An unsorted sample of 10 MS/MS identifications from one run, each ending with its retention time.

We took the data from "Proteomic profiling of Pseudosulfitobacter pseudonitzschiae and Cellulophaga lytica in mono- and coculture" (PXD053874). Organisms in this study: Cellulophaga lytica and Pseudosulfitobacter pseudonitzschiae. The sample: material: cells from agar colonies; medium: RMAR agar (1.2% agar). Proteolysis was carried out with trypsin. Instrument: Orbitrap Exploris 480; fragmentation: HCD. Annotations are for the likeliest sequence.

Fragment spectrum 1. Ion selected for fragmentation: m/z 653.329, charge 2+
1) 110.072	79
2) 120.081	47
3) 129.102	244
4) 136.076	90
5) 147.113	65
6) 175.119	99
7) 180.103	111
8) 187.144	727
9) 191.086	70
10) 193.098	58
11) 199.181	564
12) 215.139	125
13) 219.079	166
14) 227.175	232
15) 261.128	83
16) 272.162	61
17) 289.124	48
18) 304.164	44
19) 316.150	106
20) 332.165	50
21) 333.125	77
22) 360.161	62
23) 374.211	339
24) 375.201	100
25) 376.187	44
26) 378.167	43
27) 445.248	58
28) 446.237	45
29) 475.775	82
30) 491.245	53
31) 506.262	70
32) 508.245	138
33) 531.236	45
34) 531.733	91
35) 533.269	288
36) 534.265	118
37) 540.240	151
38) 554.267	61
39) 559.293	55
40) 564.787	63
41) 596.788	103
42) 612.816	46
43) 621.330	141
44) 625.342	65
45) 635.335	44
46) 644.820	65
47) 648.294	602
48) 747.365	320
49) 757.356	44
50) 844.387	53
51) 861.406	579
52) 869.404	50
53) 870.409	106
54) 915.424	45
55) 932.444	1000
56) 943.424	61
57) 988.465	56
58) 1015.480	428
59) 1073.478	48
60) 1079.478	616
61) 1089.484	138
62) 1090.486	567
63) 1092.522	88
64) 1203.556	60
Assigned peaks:
| m/z | ion |
|---|---|
| 175.119 | y1 |
| 191.086 | int. M[+15.9949]A-28 |
| 199.181 | a2 |
| 219.079 | int. M[+15.9949]A |
| 227.175 | b2 |
| 261.128 | int. IM[+15.9949] |
| 304.164 | y2 |
| 332.165 | int. IM[+15.9949]A |
| 333.125 | int. M[+15.9949]AN |
| 374.211 | b3 |
| 375.201 | y3 |
| 445.248 | b4 |
| 446.237 | y4 |
| 508.245 | y10-64(2+) |
| 531.236 | y10-18(2+) |
| 531.733 | y10-17(2+) |
| 533.269 | y5 |
| 540.240 | y10(2+) |
| 559.293 | b5 |
| 564.787 | y11-64(2+) |
| 596.788 | y11(2+) |
| 621.330 | parent-64(2+) |
| 644.820 | parent-17(2+) |
| 648.294 | y6 |
| 747.365 | y7 |
| 844.387 | y8-17 |
| 861.406 | y8 |
| 915.424 | y9-17 |
| 932.444 | y9 |
| 1015.480 | y10-64 |
| 1079.478 | y10 |
Likeliest peptide: IIM[+15.9949]ANVDSAAER
Reliability: confident, 99%
Eluted at 16.7 min

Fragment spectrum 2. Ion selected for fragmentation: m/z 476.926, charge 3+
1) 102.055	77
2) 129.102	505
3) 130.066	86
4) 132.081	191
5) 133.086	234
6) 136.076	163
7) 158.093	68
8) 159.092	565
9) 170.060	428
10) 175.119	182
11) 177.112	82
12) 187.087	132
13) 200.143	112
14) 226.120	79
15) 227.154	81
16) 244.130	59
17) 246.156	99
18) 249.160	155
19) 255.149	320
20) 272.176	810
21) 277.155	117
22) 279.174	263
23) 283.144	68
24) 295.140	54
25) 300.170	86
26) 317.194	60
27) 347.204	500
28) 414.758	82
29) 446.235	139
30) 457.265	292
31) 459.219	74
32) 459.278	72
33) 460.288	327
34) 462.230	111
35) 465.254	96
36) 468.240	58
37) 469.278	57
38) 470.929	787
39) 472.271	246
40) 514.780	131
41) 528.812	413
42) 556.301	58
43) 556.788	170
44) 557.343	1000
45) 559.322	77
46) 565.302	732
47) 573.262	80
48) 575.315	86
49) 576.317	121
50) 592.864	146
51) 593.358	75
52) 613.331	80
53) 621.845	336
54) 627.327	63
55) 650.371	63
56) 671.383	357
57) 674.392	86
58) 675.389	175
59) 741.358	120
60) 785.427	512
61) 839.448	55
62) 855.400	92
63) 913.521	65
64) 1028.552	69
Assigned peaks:
| m/z | ion |
|---|---|
| 158.093 | y1-17 |
| 159.092 | imm W |
| 175.119 | y1 |
| 244.130 | int. DK |
| 246.156 | y2 |
| 272.176 | a2 |
| 279.174 | y5(2+) |
| 300.170 | b2 |
| 347.204 | y3 |
| 457.265 | y8(2+) |
| 459.219 | int. TDKN |
| 460.288 | y4 |
| 514.780 | y9(2+) |
| 556.301 | y10-18(2+) |
| 556.788 | y10-17(2+) |
| 557.343 | y5 |
| 565.302 | y10(2+) |
| 613.331 | y11-17(2+) |
| 621.845 | y11(2+) |
| 671.383 | y6 |
| 741.358 | b6-17 |
| 785.427 | y7 |
| 855.400 | b7-17 |
| 913.521 | y8 |
| 1028.552 | y9 |
Likeliest peptide: WITDKNNPLTAR
Reliability: confident, 99%
Eluted at 25.1 min

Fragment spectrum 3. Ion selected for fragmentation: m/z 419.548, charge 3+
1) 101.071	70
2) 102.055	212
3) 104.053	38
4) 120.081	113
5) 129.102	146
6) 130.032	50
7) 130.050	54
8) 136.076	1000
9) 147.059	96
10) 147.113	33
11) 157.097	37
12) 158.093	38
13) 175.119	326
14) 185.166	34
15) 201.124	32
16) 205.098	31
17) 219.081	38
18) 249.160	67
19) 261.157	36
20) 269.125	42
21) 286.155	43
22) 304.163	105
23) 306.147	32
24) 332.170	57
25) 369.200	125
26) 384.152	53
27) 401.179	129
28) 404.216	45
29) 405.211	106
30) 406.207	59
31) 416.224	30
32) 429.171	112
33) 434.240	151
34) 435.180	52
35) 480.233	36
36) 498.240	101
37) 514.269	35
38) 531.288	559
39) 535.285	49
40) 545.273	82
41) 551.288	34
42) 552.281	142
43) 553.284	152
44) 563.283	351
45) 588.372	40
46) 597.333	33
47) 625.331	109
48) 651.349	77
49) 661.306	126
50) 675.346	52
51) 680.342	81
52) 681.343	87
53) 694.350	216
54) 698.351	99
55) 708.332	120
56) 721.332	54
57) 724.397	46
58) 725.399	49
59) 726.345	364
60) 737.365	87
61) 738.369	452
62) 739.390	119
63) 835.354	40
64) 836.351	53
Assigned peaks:
| m/z | ion |
|---|---|
| 102.055 | imm E |
| 120.081 | imm F |
| 136.076 | imm Y |
| 158.093 | y1-17 |
| 175.119 | y1 |
| 205.098 | int. GF |
| 286.155 | y2-18 |
| 304.163 | y2 |
| 306.147 | int. TGF |
| 401.179 | y3-17 |
| 434.240 | b4 |
| 531.288 | y4 |
| 535.285 | a5 |
| 545.273 | b5-18 |
| 563.283 | b5 |
| 694.350 | y5 |
| 698.351 | a6 |
| 708.332 | b6-18 |
| 726.345 | b6 |
Likeliest peptide: KTGFEYINER
Reliability: confident, 99%
Eluted at 20.1 min

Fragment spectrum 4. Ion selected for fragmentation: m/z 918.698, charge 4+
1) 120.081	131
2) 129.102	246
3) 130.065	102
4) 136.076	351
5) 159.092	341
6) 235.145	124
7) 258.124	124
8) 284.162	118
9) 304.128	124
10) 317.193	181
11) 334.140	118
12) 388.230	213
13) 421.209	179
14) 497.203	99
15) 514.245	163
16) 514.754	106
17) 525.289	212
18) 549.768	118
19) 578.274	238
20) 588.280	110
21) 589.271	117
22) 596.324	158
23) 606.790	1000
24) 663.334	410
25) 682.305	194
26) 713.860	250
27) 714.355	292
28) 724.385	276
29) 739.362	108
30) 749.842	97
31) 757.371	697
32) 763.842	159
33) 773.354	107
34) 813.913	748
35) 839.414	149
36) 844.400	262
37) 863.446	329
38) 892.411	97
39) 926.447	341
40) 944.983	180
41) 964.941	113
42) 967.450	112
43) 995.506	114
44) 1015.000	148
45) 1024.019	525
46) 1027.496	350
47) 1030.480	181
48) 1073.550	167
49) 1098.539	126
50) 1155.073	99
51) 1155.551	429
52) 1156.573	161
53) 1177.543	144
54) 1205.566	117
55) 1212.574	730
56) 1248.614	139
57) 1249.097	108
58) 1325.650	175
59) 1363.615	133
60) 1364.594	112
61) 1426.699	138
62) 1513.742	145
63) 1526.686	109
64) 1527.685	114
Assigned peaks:
| m/z | ion |
|---|---|
| 120.081 | imm F |
| 136.076 | imm Y |
| 159.092 | imm W |
| 258.124 | b2 |
| 317.193 | y3 |
| 334.140 | int. FGE |
| 388.230 | y4 |
| 421.209 | int. YVGT |
| 497.203 | int. FGEY |
| 514.245 | y10(2+) |
| 525.289 | y5 |
| 549.768 | y11(2+) |
| 578.274 | y12(2+) |
| 588.280 | b5 |
| 589.271 | b9(2+) |
| 596.324 | y6 |
| 606.790 | y13(2+) |
| 663.334 | y14(2+) |
| 682.305 | b11(2+) |
| 713.860 | y15(2+) |
| 714.355 | y15(2+) isotope |
| 724.385 | y7 |
| 757.371 | y16(2+) |
| 763.842 | b12(2+) |
| 813.913 | y17(2+) |
| 839.414 | y8 |
| 844.400 | b7 |
| 863.446 | y18(2+) |
| 892.411 | b15(2+) |
| 926.447 | y9 |
| 944.983 | y19(2+) |
| 964.941 | b16-18(2+) |
| 995.506 | y20(2+) |
| 1015.000 | y21-18(2+) |
| 1024.019 | y21(2+) |
| 1027.496 | y10 |
| 1030.480 | b8 |
| 1073.550 | y22(2+) |
| 1098.539 | y11 |
| 1155.073 | y23(2+) |
| 1155.551 | y12 |
| 1177.543 | b9 |
| 1212.574 | y13 |
| 1325.650 | y14 |
| 1363.615 | b11 |
| 1426.699 | y15 |
| 1513.742 | y16 |
| 1526.686 | b12 |
| 1527.685 | b12 isotope |
Likeliest peptide: AWKSDQQWFGEYVGTYVLSTLGGATSDQAHAAAR
Reliability: confident, 99%
Eluted at 50.2 min

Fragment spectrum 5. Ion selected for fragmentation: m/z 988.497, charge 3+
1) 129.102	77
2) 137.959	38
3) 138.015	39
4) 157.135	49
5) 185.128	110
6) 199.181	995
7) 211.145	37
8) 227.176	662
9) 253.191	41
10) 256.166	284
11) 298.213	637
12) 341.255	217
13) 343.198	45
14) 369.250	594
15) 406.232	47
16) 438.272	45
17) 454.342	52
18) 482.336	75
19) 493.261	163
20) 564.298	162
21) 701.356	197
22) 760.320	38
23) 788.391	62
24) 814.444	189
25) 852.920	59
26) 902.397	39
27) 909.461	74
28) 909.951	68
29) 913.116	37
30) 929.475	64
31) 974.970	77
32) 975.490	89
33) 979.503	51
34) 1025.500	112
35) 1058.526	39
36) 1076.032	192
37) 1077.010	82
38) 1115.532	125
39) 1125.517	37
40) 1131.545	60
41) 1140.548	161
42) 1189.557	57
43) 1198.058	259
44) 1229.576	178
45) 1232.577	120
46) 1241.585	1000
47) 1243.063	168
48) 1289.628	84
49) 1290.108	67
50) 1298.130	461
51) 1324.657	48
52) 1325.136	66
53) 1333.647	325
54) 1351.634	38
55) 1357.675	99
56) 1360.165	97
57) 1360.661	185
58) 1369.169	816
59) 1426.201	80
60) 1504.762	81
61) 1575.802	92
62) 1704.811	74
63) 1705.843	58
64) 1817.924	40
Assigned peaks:
| m/z | ion |
|---|---|
| 129.102 | y1-18 |
| 157.135 | int. IA-28 |
| 185.128 | int. IA |
| 199.181 | a2 |
| 227.176 | b2 |
| 256.166 | int. IAA |
| 298.213 | b3 |
| 341.255 | a4 |
| 343.198 | int. AALS |
| 369.250 | b4 |
| 406.232 | y4 |
| 454.342 | a5 |
| 482.336 | b5 |
| 493.261 | y5 |
| 564.298 | y6 |
| 701.356 | y7 |
| 788.391 | y15(2+) |
| 814.444 | y8 |
| 852.920 | y16(2+) |
| 909.461 | y17(2+) |
| 929.475 | y9 |
| 974.970 | y18(2+) |
| 1025.500 | y19(2+) |
| 1058.526 | y10 |
| 1076.032 | y20(2+) |
| 1115.532 | y11 |
| 1131.545 | y21-18(2+) |
| 1140.548 | y21(2+) |
| 1189.557 | y22-17(2+) |
| 1198.058 | y22(2+) |
| 1229.576 | y12 |
| 1232.577 | y23-18(2+) |
| 1241.585 | y23(2+) |
| 1289.628 | y24-17(2+) |
| 1298.130 | y24(2+) |
| 1325.136 | y25-17(2+) |
| 1333.647 | y25(2+) |
| 1357.675 | y13 |
| 1360.165 | y26-18(2+) |
| 1360.661 | y26-17(2+) |
| 1369.169 | y26(2+) |
| 1504.762 | y14 |
| 1575.802 | y15 |
| 1704.811 | y16 |
| 1817.924 | y17 |
Likeliest peptide: IIAALSDETTMIEAFKNGEDIHASTASK
Reliability: confident, 99%
Eluted at 37.4 min

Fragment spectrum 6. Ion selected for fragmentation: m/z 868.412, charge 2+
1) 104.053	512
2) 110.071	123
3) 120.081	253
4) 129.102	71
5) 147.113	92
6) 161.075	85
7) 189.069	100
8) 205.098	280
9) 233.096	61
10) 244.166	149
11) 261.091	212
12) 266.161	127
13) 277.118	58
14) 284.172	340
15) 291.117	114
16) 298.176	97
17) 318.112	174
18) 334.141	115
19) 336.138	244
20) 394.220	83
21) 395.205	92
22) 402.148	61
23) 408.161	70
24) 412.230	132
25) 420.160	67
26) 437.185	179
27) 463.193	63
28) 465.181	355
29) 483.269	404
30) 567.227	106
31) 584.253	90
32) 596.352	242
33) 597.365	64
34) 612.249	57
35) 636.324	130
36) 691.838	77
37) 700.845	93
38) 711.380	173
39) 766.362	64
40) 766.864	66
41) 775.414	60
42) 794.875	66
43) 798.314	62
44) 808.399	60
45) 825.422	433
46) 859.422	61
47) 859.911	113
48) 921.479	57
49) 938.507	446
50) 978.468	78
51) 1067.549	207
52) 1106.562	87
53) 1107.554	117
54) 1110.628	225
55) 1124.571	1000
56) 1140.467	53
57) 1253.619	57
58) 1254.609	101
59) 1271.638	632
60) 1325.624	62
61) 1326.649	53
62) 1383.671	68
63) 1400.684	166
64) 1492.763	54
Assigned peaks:
| m/z | ion |
|---|---|
| 104.053 | imm M |
| 110.071 | imm H |
| 120.081 | imm F |
| 129.102 | y1-18 |
| 147.113 | y1 |
| 161.075 | int. GM-28 |
| 189.069 | int. GM |
| 205.098 | b2 |
| 233.096 | int. ME-28 |
| 261.091 | int. ME |
| 266.161 | y2-18 |
| 277.118 | int. EF |
| 284.172 | y2 |
| 318.112 | int. GME |
| 334.141 | int. EFG |
| 336.138 | b3 |
| 394.220 | y3-18 |
| 395.205 | y3-17 |
| 408.161 | int. MEF |
| 412.230 | y3 |
| 437.185 | a4 |
| 465.181 | b4 |
| 483.269 | y4 |
| 584.253 | a5 |
| 596.352 | y5 |
| 612.249 | b5 |
| 636.324 | y11(2+) |
| 691.838 | y12-18(2+) |
| 700.845 | y12(2+) |
| 711.380 | y6 |
| 766.362 | y13(2+) |
| 766.864 | y13(2+) isotope |
| 794.875 | y14(2+) |
| 798.314 | b7 |
| 808.399 | y7-17 |
| 825.422 | y7 |
| 921.479 | y8-17 |
| 938.507 | y8 |
| 1067.549 | y9 |
| 1106.562 | y10-18 |
| 1107.554 | y10-17 |
| 1124.571 | y10 |
| 1140.467 | b10 |
| 1253.619 | y11-18 |
| 1254.609 | y11-17 |
| 1271.638 | y11 |
| 1400.684 | y12 |
Likeliest peptide: FGMEFGELNDIAQHK
Reliability: confident, 99%
Eluted at 34.0 min

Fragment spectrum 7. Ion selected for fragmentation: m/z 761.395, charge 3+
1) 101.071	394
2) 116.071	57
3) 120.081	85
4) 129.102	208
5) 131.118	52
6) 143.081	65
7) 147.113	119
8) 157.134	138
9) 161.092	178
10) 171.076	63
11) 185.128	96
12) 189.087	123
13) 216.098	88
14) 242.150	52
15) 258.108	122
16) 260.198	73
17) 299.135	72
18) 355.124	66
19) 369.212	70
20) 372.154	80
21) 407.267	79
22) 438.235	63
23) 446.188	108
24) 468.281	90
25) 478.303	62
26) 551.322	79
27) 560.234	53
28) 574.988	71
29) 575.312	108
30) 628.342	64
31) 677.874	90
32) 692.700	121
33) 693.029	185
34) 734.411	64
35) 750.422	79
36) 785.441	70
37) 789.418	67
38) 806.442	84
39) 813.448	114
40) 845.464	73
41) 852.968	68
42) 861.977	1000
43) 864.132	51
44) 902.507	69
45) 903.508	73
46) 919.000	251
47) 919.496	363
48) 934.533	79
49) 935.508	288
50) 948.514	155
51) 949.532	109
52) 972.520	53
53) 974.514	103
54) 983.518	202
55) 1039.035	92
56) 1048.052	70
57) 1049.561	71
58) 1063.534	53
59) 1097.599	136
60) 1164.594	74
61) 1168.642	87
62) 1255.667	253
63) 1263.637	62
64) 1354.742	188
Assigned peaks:
| m/z | ion |
|---|---|
| 101.071 | imm Q |
| 120.081 | imm F |
| 129.102 | y1-18 |
| 147.113 | y1 |
| 161.092 | a2 |
| 171.076 | b2-18 |
| 189.087 | b2 |
| 216.098 | int. SQ |
| 258.108 | int. QE |
| 260.198 | y2 |
| 299.135 | b3-18 |
| 369.212 | int. PGTI |
| 372.154 | int. QEN |
| 407.267 | y3 |
| 446.188 | b4 |
| 468.281 | int. PGTIV |
| 478.303 | y4 |
| 560.234 | b5 |
| 628.342 | y11(2+) |
| 677.874 | y12(2+) |
| 734.411 | y13(2+) |
| 789.418 | y7-17 |
| 806.442 | y7 |
| 813.448 | y15(2+) |
| 852.968 | y16-18(2+) |
| 861.977 | y16(2+) |
| 919.000 | y17(2+) |
| 919.496 | y17(2+) isotope |
| 934.533 | y8 |
| 974.514 | y18-18(2+) |
| 983.518 | y18(2+) |
| 1039.035 | y19-17(2+) |
| 1097.599 | y9 |
| 1168.642 | y10 |
| 1255.667 | y11 |
| 1354.742 | y12 |
Likeliest peptide: TSQENPGTIVSAYKDNVAFIK
Reliability: confident, 99%
Eluted at 32.1 min

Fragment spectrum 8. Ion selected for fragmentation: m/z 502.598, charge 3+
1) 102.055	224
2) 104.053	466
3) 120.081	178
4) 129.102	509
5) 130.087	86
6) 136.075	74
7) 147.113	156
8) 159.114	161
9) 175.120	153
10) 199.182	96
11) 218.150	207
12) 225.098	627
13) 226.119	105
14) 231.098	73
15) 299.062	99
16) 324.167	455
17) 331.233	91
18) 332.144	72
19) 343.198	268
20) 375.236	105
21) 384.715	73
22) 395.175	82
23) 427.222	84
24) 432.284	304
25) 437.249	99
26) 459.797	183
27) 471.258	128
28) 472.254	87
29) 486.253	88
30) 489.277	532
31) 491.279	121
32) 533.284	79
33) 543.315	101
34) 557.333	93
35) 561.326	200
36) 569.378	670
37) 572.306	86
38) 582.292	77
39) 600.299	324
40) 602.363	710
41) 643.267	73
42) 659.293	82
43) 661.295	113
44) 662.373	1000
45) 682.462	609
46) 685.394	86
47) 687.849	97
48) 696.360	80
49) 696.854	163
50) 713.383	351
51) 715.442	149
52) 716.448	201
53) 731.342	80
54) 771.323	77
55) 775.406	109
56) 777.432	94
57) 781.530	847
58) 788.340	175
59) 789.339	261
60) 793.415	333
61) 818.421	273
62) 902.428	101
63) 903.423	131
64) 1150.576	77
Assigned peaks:
| m/z | ion |
|---|---|
| 102.055 | imm E |
| 104.053 | imm M |
| 129.102 | y1-18 |
| 130.087 | y1-17 |
| 147.113 | y1 |
| 218.150 | y2 |
| 331.233 | y3 |
| 332.144 | int. TET |
| 432.284 | y4 |
| 471.258 | b4 |
| 486.253 | int. KDEL |
| 543.315 | y5-18 |
| 561.326 | y5 |
| 572.306 | a5 |
| 582.292 | b5-18 |
| 600.299 | b5 |
| 662.373 | y6 |
| 685.394 | a6 |
| 687.849 | y12-18(2+) |
| 696.360 | b6-17 |
| 696.854 | y12(2+) |
| 713.383 | b6 |
| 775.406 | y7-18 |
| 793.415 | y7 |
| 1150.576 | y10 |
Likeliest peptide: LNKDELMTETLAK
Reliability: probable, 90%
Apparently also in the isolation window: SHVLPALIR/2 at m/z 503.32, with y1 175.120, b2 225.098, b3 324.167, b4 437.249, y5 569.378, y6 682.462, y7 781.530
Eluted at 24.2 min

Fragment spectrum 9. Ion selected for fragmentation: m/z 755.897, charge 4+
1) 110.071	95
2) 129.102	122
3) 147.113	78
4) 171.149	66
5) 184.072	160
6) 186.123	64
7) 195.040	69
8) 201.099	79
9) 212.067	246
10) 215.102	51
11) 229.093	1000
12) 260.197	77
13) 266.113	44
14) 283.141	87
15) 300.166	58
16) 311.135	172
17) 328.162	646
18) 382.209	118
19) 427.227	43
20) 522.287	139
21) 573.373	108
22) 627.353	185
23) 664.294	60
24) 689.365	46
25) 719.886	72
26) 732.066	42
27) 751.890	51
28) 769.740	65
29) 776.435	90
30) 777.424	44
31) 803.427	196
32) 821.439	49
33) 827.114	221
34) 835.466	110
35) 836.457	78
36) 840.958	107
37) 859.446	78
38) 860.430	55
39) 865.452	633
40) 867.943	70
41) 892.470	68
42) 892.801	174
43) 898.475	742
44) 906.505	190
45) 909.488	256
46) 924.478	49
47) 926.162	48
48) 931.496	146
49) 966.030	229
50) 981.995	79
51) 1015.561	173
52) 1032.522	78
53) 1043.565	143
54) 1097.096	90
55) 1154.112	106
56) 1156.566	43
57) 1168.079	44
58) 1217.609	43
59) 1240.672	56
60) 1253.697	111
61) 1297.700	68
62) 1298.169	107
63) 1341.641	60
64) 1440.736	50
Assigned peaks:
| m/z | ion |
|---|---|
| 110.071 | imm H |
| 129.102 | y1-18 |
| 147.113 | y1 |
| 201.099 | a2 |
| 212.067 | b2-17 |
| 215.102 | int. VD |
| 229.093 | b2 |
| 260.197 | y2 |
| 283.141 | int. GQP |
| 300.166 | a3 |
| 311.135 | b3-17 |
| 328.162 | b3 |
| 427.227 | b4 |
| 522.287 | y9(2+) |
| 573.373 | y5 |
| 627.353 | y11(2+) |
| 769.740 | y20(3+) |
| 776.435 | y14(2+) |
| 803.427 | y21(3+) |
| 827.114 | y22(3+) |
| 835.466 | y7 |
| 840.958 | y15(2+) |
| 865.452 | y23(3+) |
| 898.475 | y24(3+) |
| 906.505 | y8 |
| 909.488 | y16(2+) |
| 931.496 | y25(3+) |
| 966.030 | y17(2+) |
| 1015.561 | y18(2+) |
| 1043.565 | y9 |
| 1097.096 | y19(2+) |
| 1154.112 | y20(2+) |
| 1253.697 | y11 |
Likeliest peptide: NNVVDATNYVLHELGQPLHAFDANKIK
Reliability: confident, 99%
Eluted at 46.0 min

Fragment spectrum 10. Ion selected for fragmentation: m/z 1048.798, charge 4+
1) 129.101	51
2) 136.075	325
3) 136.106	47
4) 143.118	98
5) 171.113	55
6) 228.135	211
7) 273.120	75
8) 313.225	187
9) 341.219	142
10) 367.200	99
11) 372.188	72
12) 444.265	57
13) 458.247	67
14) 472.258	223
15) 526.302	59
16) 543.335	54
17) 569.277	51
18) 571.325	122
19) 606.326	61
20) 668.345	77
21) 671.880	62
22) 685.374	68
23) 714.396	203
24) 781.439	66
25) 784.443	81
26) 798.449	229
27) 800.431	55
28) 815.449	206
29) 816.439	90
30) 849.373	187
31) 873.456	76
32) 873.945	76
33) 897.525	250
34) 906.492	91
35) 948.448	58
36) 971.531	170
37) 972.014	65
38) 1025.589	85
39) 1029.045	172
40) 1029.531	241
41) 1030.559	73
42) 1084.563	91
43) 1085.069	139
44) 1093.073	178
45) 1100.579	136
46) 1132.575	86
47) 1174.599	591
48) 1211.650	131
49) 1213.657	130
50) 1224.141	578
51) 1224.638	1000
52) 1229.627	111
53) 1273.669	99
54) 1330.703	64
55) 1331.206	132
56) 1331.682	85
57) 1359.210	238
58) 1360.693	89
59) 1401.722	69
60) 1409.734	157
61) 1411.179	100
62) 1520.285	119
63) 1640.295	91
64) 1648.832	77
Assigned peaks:
| m/z | ion |
|---|---|
| 129.101 | y1-18 |
| 136.075 | imm Y |
| 143.118 | a2 |
| 171.113 | b2 |
| 228.135 | b3 |
| 273.120 | int. TGN |
| 313.225 | a4 |
| 341.219 | b4 |
| 367.200 | y3 |
| 372.188 | int. TGNV |
| 444.265 | a5 |
| 458.247 | int. IMVN |
| 472.258 | b5 |
| 543.335 | a6 |
| 571.325 | b6 |
| 668.345 | b7-17 |
| 685.374 | b7 |
| 714.396 | y6 |
| 781.439 | b8-17 |
| 798.449 | b8 |
| 815.449 | y7 |
| 816.439 | y21(3+) |
| 897.525 | b9 |
| 906.492 | y16(2+) |
| 971.531 | y9 |
| 972.014 | y17(2+) |
| 1025.589 | b11 |
| 1029.045 | y18(2+) |
| 1084.563 | y19-17(2+) |
| 1085.069 | y19-17(2+) isotope |
| 1093.073 | y19(2+) |
| 1100.579 | y10 |
| 1174.599 | y20(2+) |
| 1211.650 | b13 |
| 1213.657 | y11 |
| 1224.141 | y21(2+) |
| 1224.638 | y21(2+) isotope |
| 1273.669 | y22(2+) |
| 1330.703 | y23(2+) |
| 1331.206 | y23(2+) isotope |
| 1359.210 | y24(2+) |
| 1409.734 | y25(2+) |
Likeliest peptide: VAGIMVNLVGAEGYTGNVVYQNMEDILKLEGVTPHIYGK
Reliability: confident, 99%
Eluted at 55.6 min